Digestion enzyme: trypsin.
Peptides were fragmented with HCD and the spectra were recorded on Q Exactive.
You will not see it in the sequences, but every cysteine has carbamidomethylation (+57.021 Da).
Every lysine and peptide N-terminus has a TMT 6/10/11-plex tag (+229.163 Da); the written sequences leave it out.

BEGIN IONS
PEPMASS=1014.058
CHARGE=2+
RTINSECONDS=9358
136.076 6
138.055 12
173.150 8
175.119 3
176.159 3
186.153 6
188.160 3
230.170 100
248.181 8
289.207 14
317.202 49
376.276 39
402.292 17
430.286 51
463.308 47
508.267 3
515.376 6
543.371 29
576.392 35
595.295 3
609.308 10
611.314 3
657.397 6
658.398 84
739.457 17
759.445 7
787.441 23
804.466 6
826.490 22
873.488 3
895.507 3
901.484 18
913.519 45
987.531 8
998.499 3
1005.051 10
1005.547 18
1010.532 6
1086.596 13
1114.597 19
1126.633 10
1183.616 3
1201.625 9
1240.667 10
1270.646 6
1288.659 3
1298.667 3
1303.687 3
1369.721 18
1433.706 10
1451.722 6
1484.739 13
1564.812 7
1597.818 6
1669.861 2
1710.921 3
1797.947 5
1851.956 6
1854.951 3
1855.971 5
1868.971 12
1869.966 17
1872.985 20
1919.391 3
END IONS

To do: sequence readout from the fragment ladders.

The precursor, m/z 1014.058 with charge state 2+, has neutral mass 2026.101 Da.

For the y series, read from the C-terminus and start from water plus a proton (19.018):
y1 376.276: +357.258 = K(+229.16)
y2 463.308: +87.032 = S
y3 576.392: +113.084 = L/I
y4 739.457: +163.065 = Y
y5 826.490: +87.033 = S
y6 913.519: +87.029 = S
y8 1126.633: +213.114 = a mass that would fit G + R, or N + V
y9 1240.667: +114.034 = N
y10 1369.721: +129.054 = E
y11 1484.739: +115.018 = D
y12 1597.818: +113.079 = L/I
y13 1710.921: +113.103 = L/I
Last y ion to whole peptide (MH+): 316.19 = S with the terminal +229.16

We read the b series from the N-terminus, starting from a proton (1.007):
b1 317.202: +316.195 = S with the terminal +229.16
b2 430.286: +113.084 = L/I
b3 543.371: +113.085 = L/I
b4 658.398: +115.027 = D
b5 787.441: +129.043 = E
b6 901.484: +114.043 = N
b8 1114.597: +213.113 = a mass that would fit G + R, or N + V
b9 1201.625: +87.028 = S
b10 1288.659: +87.034 = S
b11 1451.722: +163.063 = Y
b12 1564.812: +113.090 = L/I
Taking water and the last b ion from MH+ leaves 444.29 = a mass that would fit K(+229.16) + S

That gives SLLDEN<gap 213.113>SSYLSK; these steps do not settle the rest. L = Leu or Ile.

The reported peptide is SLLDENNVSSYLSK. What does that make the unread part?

- NV: calculated 213.111, observed 213.113
Total: 2026.099 Da calculated, 2026.101 Da from the precursor.

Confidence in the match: high
Explained peaks: 136.076 [imm Y]; 230.170 [intact tag]; 289.207 [a1]; 317.202 [b1]; 376.276 [y1]; 402.292 [a2]; 430.286 [b2]; 463.308 [y2]; 515.376 [a3]; 543.371 [b3]; 576.392 [y3]; 658.398 [b4]; 739.457 [y4]; 759.445 [a5]; 787.441 [b5]; 826.490 [y5]; 873.488 [a6]; 895.507 [y6-H2O]; 901.484 [b6]; 913.519 [y6]; 998.499 [b7-NH3]; 1005.051 [prec-H2O++]; 1005.547 [prec-NH3++]; 1086.596 [a8]; 1114.597 [b8]; 1126.633 [y8]; 1183.616 [b9-H2O]; 1201.625 [b9]; 1240.667 [y9]; 1270.646 [b10-H2O]; 1288.659 [b10]; 1369.721 [y10]; 1433.706 [b11-H2O]; 1451.722 [b11]; 1484.739 [y11]; 1564.812 [b12]; 1597.818 [y12]; 1710.921 [y13]